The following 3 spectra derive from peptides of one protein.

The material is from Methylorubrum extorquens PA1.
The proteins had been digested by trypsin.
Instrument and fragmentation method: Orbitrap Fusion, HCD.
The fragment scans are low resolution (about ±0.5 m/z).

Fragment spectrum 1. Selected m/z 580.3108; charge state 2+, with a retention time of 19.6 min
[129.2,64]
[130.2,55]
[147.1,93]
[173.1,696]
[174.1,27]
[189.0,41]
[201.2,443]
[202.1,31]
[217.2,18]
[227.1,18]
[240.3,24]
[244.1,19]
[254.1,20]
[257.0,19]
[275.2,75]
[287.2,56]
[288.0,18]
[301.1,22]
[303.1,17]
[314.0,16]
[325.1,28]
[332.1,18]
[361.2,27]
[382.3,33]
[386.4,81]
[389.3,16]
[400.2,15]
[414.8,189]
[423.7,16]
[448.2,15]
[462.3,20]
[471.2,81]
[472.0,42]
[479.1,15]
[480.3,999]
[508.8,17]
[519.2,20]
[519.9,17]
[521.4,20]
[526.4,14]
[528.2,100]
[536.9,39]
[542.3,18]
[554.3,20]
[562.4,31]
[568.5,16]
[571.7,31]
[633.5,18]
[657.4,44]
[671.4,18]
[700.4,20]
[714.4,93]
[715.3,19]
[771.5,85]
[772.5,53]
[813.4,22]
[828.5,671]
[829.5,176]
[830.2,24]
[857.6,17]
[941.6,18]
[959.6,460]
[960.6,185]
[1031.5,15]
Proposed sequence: SLMGGGEGPVKK, probability 99%
Peak annotations: {"y_10^2": 480.3, "a_2": 173.1, "y_9": 828.5, "y_10": 959.6, "b_2": 201.2, "y_9^2": 414.8, "y_10 13C": 960.6, "y_9 13C": 829.5, "y_1": 147.1, "y_7": 714.4, "y_8": 771.5, "y_8^2": 386.4, "y_4 or y_10-18^2": 471.2, "y_2": 275.2, "y_1-18": 129.2, "y_8 13C": 772.5, "y_6": 657.4, "y_11^2": 536.9, "a_4": 361.2, "y_7 13C": 715.3}

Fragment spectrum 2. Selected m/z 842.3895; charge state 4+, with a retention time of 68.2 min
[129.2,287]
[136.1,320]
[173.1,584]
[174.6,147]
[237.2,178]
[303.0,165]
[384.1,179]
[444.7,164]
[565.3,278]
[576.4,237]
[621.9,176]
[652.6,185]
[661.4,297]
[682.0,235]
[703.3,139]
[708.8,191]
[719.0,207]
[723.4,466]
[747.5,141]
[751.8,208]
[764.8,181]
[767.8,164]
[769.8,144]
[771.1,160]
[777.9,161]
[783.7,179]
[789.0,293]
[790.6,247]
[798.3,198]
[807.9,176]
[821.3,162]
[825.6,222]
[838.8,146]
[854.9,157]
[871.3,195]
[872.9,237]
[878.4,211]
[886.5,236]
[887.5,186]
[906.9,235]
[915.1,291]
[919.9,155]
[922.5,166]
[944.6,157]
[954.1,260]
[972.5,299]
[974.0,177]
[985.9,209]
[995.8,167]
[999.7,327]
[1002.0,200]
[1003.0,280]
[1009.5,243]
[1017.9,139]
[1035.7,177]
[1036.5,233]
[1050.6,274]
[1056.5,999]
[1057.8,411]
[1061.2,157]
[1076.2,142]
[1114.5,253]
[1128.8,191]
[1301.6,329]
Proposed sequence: TVYGDHERFEQTYFSTYKDLYFTGDGAR, probability 99%
Peak annotations: {"y_26^3": 1056.5, "a_2": 173.1, "y_7": 723.4, "y_9": 999.7, "imm Y": 136.1, "b_16-18^2": 972.5, "y_17^2": 1003.0, "y_10": 1114.5, "y_6": 576.4, "y_8": 886.5, "b_11^2": 682.0, "b_14-18^2": 878.4, "y_15^2": 871.3, "y_11^2": 621.9}

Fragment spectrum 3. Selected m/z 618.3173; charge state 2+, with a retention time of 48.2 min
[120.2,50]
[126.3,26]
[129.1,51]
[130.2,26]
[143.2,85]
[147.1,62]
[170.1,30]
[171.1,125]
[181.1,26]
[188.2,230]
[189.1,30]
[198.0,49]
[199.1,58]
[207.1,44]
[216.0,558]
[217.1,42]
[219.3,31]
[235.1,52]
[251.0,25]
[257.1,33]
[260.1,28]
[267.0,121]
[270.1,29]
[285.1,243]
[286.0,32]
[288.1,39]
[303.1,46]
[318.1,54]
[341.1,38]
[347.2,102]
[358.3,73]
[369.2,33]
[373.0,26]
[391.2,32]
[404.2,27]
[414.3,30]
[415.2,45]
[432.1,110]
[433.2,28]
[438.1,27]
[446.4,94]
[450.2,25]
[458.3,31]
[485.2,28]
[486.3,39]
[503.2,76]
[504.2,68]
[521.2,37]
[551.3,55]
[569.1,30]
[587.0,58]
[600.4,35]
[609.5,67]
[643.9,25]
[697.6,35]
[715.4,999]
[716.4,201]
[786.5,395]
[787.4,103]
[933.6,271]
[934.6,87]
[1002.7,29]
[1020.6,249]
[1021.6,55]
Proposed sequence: NTSFAPGDVSIK, probability 99%
Peak annotations: {"y_7": 715.4, "b_2": 216.0, "y_8": 786.5, "y_9": 933.6, "y_10": 1020.6, "b_3-18": 285.1, "a_2": 188.2, "y_7 13C": 716.4, "b_4-18": 432.1, "y_8 13C": 787.4, "y_3": 347.2, "y_4": 446.4, "y_9 13C": 934.6, "b_5-18": 503.2, "y_1": 147.1, "b_2-17": 199.1, "y_10 13C": 1021.6, "y_1-18": 129.1, "imm F": 120.2, "b_2-18": 198.0, "b_3": 303.1, "b_5": 521.2, "y_7-18": 697.6, "y_10-18": 1002.7, "y_2": 260.1, "b_4": 450.2}

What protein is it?
Acetyl-coenzyme A synthetase (acsA, A9W5V0).

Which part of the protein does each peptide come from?
NTSFAPGDVSIK (56-67), SLMGGGEGPVKK (362-373), TVYGDHERFEQTYFSTYKDLYFTGDGAR (475-502).

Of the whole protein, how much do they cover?
covered=52; length=649 residues; coverage=8%